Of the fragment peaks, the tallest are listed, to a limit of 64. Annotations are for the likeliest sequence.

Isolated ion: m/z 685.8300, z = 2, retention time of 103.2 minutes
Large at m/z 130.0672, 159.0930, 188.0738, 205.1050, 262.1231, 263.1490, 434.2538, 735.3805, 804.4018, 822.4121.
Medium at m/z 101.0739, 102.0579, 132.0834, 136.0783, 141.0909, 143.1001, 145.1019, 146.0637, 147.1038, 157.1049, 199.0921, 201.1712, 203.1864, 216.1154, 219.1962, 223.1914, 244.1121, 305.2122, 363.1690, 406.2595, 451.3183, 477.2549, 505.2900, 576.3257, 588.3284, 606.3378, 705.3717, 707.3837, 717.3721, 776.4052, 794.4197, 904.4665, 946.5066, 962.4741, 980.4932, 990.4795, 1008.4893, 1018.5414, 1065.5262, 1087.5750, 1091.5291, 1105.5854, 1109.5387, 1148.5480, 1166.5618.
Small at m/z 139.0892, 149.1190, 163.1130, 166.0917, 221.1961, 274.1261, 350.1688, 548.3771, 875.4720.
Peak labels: y3 = 363.1690, b1 = 434.2538, b2 = 505.2900, b3 = 606.3378, b4 = 735.3805, b5 = 822.4121, b6 = 1008.4893, b7 = 1109.5387, b8 = 1166.5618, b3-H2O = 588.3284, b4-H2O = 717.3721, b5-H2O = 804.4018, b6-H2O = 990.4795, b7-H2O = 1091.5291, b8-H2O = 1148.5480, a1 = 406.2595, a4 = 707.3837, a5 = 794.4197, a6 = 980.4932, Imm-W = 159.0930, whole tag = 305.2122
Ranking: {"(+304.21)-EATESWTGW": 0.99}
Molecular formula: C55[13C]7H87N14[15N]O20
Theoretical neutral mass: 1369.6457 Da
Precursor error: -0.2 ppm
Matched intensity: 38%
Backbone bonds with an ion: 8 of 8
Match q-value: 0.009
Peptide ends: one end was not made by the enzyme

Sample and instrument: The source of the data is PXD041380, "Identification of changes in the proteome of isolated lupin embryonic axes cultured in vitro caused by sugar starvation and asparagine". Species in the dataset: Lupinus albus and Lupinus mutabilis. The study asks how sugar starvation and asparagine feeding change the proteome of lupin embryonic axes, with a focus on lipid breakdown, peroxisomes and autophagy. Embryonic axes of white lupin and Andean lupin were isolated from imbibed seeds and cultured for 96 h in the dark on Heller medium with or without 60 mM sucrose, each with or without 35 mM asparagine. Proteins were compared by multiplexed iTRAQ labelling in three independent experiments. Experimental condition: material: embryonic axes; time: 96 h in vitro culture; medium: Heller medium. Digest: trypsin. The mass spectrometer used for acquisition was Q Exactive.